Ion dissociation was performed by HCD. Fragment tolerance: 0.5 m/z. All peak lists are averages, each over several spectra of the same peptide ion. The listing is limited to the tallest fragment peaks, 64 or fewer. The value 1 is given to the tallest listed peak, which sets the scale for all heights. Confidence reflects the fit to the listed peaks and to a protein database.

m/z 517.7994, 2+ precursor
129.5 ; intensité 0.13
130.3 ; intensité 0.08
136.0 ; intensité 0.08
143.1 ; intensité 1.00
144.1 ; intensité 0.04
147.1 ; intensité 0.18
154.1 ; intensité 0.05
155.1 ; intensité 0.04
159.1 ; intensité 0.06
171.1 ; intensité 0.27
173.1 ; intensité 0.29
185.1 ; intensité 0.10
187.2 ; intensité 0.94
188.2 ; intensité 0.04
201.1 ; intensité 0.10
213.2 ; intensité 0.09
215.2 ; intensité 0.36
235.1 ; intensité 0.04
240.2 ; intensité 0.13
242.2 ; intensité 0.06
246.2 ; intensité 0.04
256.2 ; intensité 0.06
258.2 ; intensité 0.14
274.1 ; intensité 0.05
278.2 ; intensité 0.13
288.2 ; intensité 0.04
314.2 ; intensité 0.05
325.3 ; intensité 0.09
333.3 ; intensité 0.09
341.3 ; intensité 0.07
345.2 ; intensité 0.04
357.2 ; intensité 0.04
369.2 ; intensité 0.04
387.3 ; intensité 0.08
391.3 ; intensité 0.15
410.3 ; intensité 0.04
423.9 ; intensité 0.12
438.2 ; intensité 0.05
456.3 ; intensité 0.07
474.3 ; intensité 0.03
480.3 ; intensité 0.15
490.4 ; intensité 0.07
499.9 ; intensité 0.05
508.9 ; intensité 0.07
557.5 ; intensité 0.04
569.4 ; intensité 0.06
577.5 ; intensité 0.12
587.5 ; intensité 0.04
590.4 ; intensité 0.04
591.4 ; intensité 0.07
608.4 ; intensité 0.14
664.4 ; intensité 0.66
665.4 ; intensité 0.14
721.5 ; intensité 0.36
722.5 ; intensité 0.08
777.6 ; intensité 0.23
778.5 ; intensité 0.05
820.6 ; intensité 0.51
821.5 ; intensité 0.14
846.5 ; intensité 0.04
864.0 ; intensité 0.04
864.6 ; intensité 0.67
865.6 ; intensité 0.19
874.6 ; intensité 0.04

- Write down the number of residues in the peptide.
  It has 10 residues.

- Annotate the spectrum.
  143.1 a2, 864.6 y8, 664.4 y6, 171.1 b2, 777.6 y7, 865.6 y8 isotope, 147.1 y1, 391.3 y3, 480.3 y9-H2O++, 665.4 y6 isotope, 258.2 b3, 278.2 y2, 240.2 b3-H2O, 423.9 y8-H2O++, 577.5 y5, 508.9 precursor-H2O++, 490.4 y4, 778.5 y7 isotope, 846.5 y8-H2O

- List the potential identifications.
  GLSLSSVLMK
Confidence: 99%

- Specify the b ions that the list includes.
  b2 and b3.